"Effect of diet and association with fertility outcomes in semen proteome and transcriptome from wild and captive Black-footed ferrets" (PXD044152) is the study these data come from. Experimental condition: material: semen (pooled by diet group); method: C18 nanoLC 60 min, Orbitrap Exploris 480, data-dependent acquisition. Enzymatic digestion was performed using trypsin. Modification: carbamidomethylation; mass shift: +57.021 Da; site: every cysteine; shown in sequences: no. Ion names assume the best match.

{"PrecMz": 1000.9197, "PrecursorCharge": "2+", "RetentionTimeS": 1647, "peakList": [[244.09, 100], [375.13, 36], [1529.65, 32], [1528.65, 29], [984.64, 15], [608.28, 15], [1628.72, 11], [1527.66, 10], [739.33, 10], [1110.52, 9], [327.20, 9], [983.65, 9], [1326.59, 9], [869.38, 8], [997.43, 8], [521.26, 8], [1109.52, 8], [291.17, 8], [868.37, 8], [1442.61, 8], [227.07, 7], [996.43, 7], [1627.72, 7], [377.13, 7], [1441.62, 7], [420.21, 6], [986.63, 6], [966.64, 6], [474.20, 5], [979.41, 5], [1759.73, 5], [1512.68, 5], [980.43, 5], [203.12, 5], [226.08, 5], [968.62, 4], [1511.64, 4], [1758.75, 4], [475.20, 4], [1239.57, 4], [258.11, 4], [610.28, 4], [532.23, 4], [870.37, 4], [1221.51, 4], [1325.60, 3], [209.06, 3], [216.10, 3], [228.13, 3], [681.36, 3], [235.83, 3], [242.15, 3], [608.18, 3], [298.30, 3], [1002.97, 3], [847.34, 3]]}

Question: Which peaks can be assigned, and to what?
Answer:
216.10 a2
226.08 b2-H2O
227.07 b2-NH3
242.15 internal LQ
244.09 b2
258.11 internal QE
291.17 y3
375.13 b3
420.21 y4
474.20 b4
521.26 y5
608.28 y6
739.33 y7
868.37 y8
869.38 y8 isotope
870.37 y16-H2O++
979.41 y9-NH3
996.43 y9
997.43 y9 isotope
1109.52 y10
1110.52 y10 isotope
1325.60 y12
1527.66 y14

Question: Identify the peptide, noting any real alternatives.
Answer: DQMVSDSELQEMSTEGSK
Assignment confidence: almost certain, 99%

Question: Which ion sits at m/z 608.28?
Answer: m/z 608.28 is y6: the last 6 residues (STEGSK), charge 1+.

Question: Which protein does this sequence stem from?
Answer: Clusterin (CLU, M3XP98, Mustela putorius), residues 38 to 55; the same sequence is also encoded elsewhere (other genes: 1).